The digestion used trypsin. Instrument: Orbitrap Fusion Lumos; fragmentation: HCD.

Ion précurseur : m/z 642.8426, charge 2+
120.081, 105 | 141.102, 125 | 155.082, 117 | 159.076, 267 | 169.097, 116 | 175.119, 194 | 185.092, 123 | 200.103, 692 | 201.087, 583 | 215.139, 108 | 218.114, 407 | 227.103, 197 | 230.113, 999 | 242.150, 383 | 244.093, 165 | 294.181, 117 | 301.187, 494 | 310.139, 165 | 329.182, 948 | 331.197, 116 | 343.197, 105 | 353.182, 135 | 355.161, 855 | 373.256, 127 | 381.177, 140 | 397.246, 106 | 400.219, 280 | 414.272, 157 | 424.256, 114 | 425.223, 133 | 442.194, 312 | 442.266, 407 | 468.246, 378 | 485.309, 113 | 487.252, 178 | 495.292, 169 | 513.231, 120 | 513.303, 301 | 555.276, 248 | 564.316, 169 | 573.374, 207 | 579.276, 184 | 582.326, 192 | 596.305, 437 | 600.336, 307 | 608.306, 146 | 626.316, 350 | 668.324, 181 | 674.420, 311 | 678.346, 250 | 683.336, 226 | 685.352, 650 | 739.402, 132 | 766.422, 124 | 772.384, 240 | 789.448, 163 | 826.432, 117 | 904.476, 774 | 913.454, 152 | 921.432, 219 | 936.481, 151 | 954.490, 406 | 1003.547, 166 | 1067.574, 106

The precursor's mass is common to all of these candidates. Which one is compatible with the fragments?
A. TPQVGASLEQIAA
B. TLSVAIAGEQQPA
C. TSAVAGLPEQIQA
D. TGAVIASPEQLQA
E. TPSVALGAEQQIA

D fits best. The matched b and y ions number 0 for A, 1 for B, 8 for C, 13 for D and 3 for E.

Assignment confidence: confident, 99%
Labelled peaks: b2 (159.076) | y2-H2O (200.103) | y2-NH3 (201.087) | y2 (218.114) | b3 (230.113) | a4 (301.187) | b4 (329.182) | y3 (331.197) | internal-PEQ (355.161) | a5 (414.272) | b5-H2O (424.256) | internal-SPEQ (442.194) | b5 (442.266) | internal-PEQL (468.246) | a6 (485.309) | b6-H2O (495.292) | b6 (513.303) | b7-H2O (582.326) | internal-PEQLQ (596.305) | b7 (600.336) | y6-NH3 (668.324) | y6 (685.352) | y7 (772.384) | b9 (826.432) | b10-H2O (936.481) | b10 (954.490) | b11 (1067.574)